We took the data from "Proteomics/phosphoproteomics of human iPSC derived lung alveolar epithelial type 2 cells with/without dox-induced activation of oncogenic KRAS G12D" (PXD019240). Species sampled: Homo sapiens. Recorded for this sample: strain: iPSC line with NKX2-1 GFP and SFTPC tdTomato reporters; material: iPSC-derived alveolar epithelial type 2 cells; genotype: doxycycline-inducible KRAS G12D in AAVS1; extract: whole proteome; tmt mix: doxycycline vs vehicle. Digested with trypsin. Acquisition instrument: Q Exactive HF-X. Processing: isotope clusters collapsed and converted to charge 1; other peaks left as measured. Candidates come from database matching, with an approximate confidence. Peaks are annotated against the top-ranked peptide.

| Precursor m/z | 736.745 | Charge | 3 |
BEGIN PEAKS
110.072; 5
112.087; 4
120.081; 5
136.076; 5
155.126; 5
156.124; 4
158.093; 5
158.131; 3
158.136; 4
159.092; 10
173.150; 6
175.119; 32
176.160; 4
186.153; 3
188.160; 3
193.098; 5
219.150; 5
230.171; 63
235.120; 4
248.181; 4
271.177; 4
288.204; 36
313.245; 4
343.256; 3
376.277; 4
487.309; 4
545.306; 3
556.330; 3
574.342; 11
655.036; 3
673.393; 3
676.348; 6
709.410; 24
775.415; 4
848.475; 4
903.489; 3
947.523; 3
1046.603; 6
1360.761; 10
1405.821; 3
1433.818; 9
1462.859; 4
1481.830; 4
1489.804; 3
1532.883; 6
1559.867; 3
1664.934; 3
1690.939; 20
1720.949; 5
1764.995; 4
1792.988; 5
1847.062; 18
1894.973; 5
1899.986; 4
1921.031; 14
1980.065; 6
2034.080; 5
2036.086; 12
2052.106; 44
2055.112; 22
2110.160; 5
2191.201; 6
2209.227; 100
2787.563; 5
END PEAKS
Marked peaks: 175.12 y1 +R, 288.20 y2 +L, 545.31 y5 +GAE, 676.35 y6 +M, 775.42 y7 +V, 1360.76 y11, 1489.80 y12 +E, 1847.06 y13 +K[TMT6plex], 848.48 b5, 1433.82 b9, 1532.88 b10 +V, 1720.95 b12 +MG, 1921.03 b14 +AE, 158.09 y1-NH3, 271.18 y2-NH3, 219.15 a2, 1405.82 a9, 112.09 imm(R-NH3), 120.08 imm(F), 230.17 tag ion
Interpretation: VFDK[TMT6plex]EGNGK[TMT6plex]VMGAELR (0.99)
Calculated mass: 2207.2138 Da
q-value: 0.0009
Protein: Myosin light chain 6B (MYL6B, P14649)
Protein positions: 152-167